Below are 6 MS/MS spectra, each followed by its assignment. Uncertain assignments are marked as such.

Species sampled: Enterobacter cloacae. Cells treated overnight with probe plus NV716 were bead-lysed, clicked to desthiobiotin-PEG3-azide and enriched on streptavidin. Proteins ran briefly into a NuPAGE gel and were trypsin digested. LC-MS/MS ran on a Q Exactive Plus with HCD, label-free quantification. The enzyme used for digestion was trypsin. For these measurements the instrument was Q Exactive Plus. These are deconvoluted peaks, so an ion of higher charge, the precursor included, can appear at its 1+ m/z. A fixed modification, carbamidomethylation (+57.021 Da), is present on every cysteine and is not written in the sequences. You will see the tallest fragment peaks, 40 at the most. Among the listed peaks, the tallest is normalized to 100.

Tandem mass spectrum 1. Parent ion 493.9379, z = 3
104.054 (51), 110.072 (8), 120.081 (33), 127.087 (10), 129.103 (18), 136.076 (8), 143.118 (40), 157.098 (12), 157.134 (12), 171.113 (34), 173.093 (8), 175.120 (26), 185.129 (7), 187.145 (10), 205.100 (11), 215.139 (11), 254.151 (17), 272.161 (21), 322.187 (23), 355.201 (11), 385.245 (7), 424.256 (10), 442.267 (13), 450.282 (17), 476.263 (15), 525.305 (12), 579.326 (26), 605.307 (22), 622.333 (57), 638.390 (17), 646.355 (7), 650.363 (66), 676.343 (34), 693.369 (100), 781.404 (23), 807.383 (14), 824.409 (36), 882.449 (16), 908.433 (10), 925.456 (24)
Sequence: VALTGLTMAEK(+43.01)FR [very likely]
Share of listed intensity explained: 72%
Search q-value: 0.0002
From protein: ATP synthase subunit beta (atpD, A0ABD0BT61)
Protein's organism: Enterobacter cloacae
Precursor neutral mass: 1478.792 Da
Residues whose order the peaks leave open: V1-A2, L3-T4, E10-K11
Fragment annotation:
  104.05 imm M
  120.08 imm F
  143.12 a2
  157.13 AL-CO internal
  171.11 b2
  175.12 y1
  185.13 AL internal
  187.15 LT-CO internal
  215.14 LT internal
  254.15 LTG-H2O internal
  272.16 LTG internal
  322.19 y2
  385.25 b4
  424.26 b5-H2O
  442.27 b5
  476.26 y3-NH3
  605.31 y4-NH3
  622.33 y4
  638.39 b7-H2O
  676.34 y5-NH3
  693.37 y5
  807.38 y6-NH3
  824.41 y6
  908.43 y7-NH3
  925.46 y7

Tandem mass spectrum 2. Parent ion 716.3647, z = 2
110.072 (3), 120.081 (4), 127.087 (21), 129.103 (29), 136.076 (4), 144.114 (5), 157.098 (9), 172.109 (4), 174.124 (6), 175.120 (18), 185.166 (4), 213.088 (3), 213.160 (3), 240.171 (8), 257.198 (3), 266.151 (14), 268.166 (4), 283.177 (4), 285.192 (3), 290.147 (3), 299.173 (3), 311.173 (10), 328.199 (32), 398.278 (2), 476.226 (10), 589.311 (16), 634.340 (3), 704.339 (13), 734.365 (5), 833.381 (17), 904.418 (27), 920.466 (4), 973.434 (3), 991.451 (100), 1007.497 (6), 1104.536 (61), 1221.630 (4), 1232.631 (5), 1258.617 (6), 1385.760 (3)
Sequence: GVK(+43.01)LSAEDIWDR [very likely]
Share of listed intensity explained: 75%
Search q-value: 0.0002
Precursor neutral mass: 1430.715 Da
Residues whose order the peaks leave open: G1-V2
Fragment annotation:
  129.10 a2
  157.10 b2
  175.12 y1
  257.20 K(+43.01)L-CO internal
  285.19 K(+43.01)L internal
  290.15 y2
  311.17 b3-NH3
  328.20 b3
  476.23 y3
  589.31 y4
  704.34 y5
  833.38 y6
  904.42 y7
  973.43 y8-H2O
  991.45 y8
  1104.54 y9
  1258.62 y10-NH3

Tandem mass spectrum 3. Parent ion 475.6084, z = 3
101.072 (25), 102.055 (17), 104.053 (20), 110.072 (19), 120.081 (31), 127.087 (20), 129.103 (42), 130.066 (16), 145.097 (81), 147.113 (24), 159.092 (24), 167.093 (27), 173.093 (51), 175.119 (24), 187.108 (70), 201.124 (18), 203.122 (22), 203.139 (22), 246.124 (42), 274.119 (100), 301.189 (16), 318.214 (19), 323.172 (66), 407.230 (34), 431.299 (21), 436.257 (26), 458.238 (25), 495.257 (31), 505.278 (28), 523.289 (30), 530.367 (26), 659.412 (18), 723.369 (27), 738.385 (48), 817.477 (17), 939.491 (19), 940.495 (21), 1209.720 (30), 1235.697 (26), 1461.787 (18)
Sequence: TAPPQISAEVLK(+43.01)K [very likely]
Share of listed intensity explained: 43%
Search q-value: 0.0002
Precursor neutral mass: 1423.803 Da
Residues whose order the peaks leave open: T1-A2, P3-Q5, S7-A8
Fragment annotation:
  101.07 imm Q
  102.06 imm E
  129.10 y1-H2O
  145.10 a2
  147.11 y1
  173.09 b2
  301.19 y2-NH3
  318.21 y2
  323.17 PPQ internal
  431.30 y3
  436.26 PPQI internal
  495.26 b5
  523.29 PPQIS internal
  530.37 y4
  659.41 y5
  817.48 y7
  1235.70 y11-NH3

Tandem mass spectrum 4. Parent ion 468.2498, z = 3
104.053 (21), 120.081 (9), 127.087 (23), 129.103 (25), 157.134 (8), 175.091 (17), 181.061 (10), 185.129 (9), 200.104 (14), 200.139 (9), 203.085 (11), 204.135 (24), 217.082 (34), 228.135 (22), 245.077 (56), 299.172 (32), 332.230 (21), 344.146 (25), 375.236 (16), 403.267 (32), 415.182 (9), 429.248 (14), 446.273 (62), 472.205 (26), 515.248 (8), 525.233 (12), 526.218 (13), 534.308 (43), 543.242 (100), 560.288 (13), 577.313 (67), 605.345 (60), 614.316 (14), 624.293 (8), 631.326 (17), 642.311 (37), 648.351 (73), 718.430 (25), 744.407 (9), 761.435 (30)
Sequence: DEVQAVIAMAK(+43.01)GK [very likely]
Share of listed intensity explained: 77%
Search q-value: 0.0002
From protein: Putative 4-hydroxy-4-methyl-2-oxoglutarate aldolase (HWQ14_06315, A0A7H8UD24)
Protein's organism: Enterobacter cloacae
Precursor neutral mass: 1401.728 Da
Residues whose order the peaks leave open: D1-E2, G12-K13
Fragment annotation:
  104.05 imm M
  129.10 y1-H2O
  157.13 IA-CO internal
  175.09 AM-CO internal
  185.13 IA internal
  200.10 QA internal
  200.14 VQ-CO internal
  203.09 AM internal
  204.14 y2
  217.08 a2
  228.14 VQ internal
  245.08 b2
  299.17 VQA internal
  344.15 b3
  375.24 y3
  429.25 y4-NH3
  446.27 y4
  472.21 b4
  515.25 a5
  525.23 b5-H2O
  526.22 b5-NH3
  543.24 b5
  560.29 y5-NH3
  577.31 y5
  614.32 a6
  631.33 y6-NH3
  642.31 b6
  648.35 y6
  744.41 y7-NH3
  761.44 y7

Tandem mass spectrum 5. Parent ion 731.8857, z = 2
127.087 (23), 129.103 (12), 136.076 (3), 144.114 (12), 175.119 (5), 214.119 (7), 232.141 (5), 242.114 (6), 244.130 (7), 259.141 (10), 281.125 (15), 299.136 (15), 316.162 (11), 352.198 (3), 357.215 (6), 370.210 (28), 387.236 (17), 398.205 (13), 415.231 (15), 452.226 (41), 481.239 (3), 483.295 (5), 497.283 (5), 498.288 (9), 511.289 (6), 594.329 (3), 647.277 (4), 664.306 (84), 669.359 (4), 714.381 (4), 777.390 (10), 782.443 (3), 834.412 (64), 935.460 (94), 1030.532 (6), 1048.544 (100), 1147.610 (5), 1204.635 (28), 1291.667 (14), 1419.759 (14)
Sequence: K(+43.01)SGVLTGLPDGYGR [toss-up]; alternatively (+43.01)-KSGVLTGLPDGYGR [long shot]
Precursor neutral mass: 1461.757 Da
Fragment annotation (first sequence):
  136.08 imm Y
  144.11 a1
  175.12 y1
  232.14 y2
  242.11 b2-NH3
  244.13 SGV internal
  259.14 b2
  299.14 b3-NH3
  316.16 b3
  357.22 SGVL internal
  387.24 a4
  398.21 b4-NH3
  415.23 b4
  452.23 y4
  511.29 b5-NH3
  647.28 y6-NH3
  664.31 y6
  669.36 b7-NH3
  777.39 y7
  782.44 b8-NH3
  834.41 y8
  935.46 y9
  1030.53 y10-H2O
  1048.54 y10
  1147.61 y11
  1204.64 y12
  1291.67 y13

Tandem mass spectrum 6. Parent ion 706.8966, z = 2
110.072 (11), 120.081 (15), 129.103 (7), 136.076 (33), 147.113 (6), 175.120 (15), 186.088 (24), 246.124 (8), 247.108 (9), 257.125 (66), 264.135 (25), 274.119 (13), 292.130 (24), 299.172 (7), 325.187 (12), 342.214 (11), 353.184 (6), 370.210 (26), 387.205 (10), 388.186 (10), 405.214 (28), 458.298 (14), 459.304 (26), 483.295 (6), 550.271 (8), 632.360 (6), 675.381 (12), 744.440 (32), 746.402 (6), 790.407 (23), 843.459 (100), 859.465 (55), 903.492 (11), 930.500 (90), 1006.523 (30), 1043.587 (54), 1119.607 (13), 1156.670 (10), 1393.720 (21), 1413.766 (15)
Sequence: ANALLAN(+0.98)GLDGVKR [near certain]
Share of listed intensity explained: 48%
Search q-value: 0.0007
From protein: Phosphoglucomutase (pgm, A0A7H8UJR2)
Protein's organism: Enterobacter cloacae
Precursor neutral mass: 1411.779 Da
Residues whose order the peaks leave open: A1-N2, G8-D10, G11-K13
Fragment annotation:
  175.12 y1
  186.09 b2
  257.13 b3
  299.17 NAL internal
  342.21 a4
  353.18 b4-NH3
  370.21 b4
  459.30 y4
  483.30 b5
  744.44 y7
  859.47 y8
  930.50 y9
  1043.59 y10
  1156.67 y11